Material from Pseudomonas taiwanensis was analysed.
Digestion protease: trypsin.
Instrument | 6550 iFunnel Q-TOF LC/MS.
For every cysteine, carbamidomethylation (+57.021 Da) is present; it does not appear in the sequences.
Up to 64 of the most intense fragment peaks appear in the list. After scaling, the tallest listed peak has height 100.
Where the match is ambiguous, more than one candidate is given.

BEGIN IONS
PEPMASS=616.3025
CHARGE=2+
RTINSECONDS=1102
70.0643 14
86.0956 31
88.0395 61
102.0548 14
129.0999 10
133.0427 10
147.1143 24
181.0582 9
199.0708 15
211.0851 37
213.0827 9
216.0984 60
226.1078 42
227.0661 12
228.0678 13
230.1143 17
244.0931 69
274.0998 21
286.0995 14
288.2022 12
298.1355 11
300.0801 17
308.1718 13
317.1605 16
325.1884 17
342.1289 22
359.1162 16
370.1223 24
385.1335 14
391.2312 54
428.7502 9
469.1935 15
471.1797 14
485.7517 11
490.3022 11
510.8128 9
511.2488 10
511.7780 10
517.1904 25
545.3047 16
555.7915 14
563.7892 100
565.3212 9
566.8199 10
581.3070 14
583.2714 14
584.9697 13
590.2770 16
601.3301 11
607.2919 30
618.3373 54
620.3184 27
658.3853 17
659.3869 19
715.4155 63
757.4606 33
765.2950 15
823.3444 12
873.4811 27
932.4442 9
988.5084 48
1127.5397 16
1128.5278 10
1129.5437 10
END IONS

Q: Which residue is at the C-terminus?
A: That is lysine (K).

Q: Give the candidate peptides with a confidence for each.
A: NEDGTPQVPFK (fairly high, 90%)

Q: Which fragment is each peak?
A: 147.1143 [y1] | 391.2312 [y3] | 490.3022 [y4] | 715.4155 [y6] | 873.4811 [y8] | 988.5084 [y9] | 244.0931 [b2] | 359.1162 [b3] | 517.1904 [b5] | 601.3301 [y5-NH3] | 485.7517 [y9-H2O++] | 227.0661 [b2-NH3] | 823.3444 [b8-H2O] | 216.0984 [a2] | 607.2919 [p-H2O++] | 325.1884 [int(PQV)] | 70.0643 [P immonium] | 88.0395 [D immonium] | 102.0548 [E immonium]

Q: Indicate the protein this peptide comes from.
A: Valine--tRNA ligase (valS, A0A7L9GGR4), residues 526 to 536.

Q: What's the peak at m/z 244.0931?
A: Peak m/z 244.0931 -> b2: the first 2 residues (NE), charge 1+.

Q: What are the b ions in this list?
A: b2, b3 and b5.

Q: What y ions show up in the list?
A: y1, y3, y4, y6, y8 and y9.